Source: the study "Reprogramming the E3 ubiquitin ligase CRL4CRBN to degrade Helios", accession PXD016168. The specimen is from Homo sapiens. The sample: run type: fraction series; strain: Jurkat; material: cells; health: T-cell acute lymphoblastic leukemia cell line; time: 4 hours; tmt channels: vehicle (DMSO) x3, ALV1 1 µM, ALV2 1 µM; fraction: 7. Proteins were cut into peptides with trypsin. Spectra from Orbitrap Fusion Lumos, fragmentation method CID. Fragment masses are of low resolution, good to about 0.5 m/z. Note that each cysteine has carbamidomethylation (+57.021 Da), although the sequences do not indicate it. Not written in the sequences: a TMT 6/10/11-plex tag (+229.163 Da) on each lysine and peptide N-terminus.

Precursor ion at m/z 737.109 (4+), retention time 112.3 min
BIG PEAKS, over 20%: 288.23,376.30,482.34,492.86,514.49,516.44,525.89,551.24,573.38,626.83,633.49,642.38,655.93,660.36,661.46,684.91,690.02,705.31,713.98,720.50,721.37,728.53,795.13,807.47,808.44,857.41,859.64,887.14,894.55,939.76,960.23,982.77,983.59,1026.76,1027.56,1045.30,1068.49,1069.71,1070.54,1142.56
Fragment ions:
- y2, 288.23
- y13³⁺, 492.86
- y9²⁺, 514.49
- b3, 573.38
- y16³⁺, 626.83
- y5, 633.49
- b4-H2O, 642.38
- y17³⁺, 655.93
- b4, 660.36
- b4 iso1, 661.46
- y18³⁺, 684.91
- y12²⁺, 690.02
- y19³⁺, 713.98
- y6, 720.50
- y6 iso1, 721.37
- y14²⁺, 795.13
- b5, 807.47
- b5 iso1, 808.44
- y7, 857.41
- y15²⁺, 859.64
- b6, 894.55
- y16²⁺, 939.76
- b15²⁺, 960.23
- y17²⁺, 982.77
- y18²⁺, 1026.76
- y9, 1027.56
- b17²⁺, 1045.30
- b8, 1068.49
- y10, 1142.56
Candidates, best first:
* TELSFSSSCEIPHVDGLHSSEELR | almost certain
Formula: C122[13C]4H198N33[15N]O45S
Theoretical neutral mass: 2944.4076 Da
Cleavages seen: 16 of 23
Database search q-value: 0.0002
Source protein: Histone-lysine N-methyltransferase SETD2 (SETD2, Q9BYW2)
Protein positions: 1233-1256
Precursor neutral mass: 2944.407 Da